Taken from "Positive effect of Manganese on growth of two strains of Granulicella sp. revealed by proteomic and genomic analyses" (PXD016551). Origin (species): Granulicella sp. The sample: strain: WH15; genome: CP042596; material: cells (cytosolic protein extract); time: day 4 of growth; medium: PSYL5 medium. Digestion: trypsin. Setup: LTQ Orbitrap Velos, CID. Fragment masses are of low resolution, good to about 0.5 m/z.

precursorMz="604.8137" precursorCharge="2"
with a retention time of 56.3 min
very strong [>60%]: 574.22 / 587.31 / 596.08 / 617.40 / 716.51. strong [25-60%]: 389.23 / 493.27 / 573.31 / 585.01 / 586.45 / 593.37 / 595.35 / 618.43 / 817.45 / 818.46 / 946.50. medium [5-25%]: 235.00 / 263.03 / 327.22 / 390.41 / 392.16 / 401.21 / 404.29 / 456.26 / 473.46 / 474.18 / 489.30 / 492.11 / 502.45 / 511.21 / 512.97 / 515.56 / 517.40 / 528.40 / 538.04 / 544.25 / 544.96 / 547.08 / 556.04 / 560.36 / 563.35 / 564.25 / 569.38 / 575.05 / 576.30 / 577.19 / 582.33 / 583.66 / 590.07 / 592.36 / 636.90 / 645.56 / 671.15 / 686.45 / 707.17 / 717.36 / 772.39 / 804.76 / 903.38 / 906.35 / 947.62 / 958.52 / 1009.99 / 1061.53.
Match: FDETVDLTLR (tentative) / FDETVDITLR (speculative)
Leucine and isoleucine cannot be told apart here.
Measured neutral mass: 1207.613 Da
Interpreted peaks, taking the likeliest candidate: b2 at 263.03, y3 at 389.23, y3 M+1 at 390.41, b3 at 392.16, b4 at 493.27, y4 at 502.45, b5 at 592.36, precursor-H2O(2+) at 596.08, y5 at 617.40, y5 M+1 at 618.43, y6 at 716.51, y6 M+1 at 717.36, y7 at 817.45, y7 M+1 at 818.46, b8-H2O at 903.38, y8 at 946.50, y8 M+1 at 947.62, y9 at 1061.53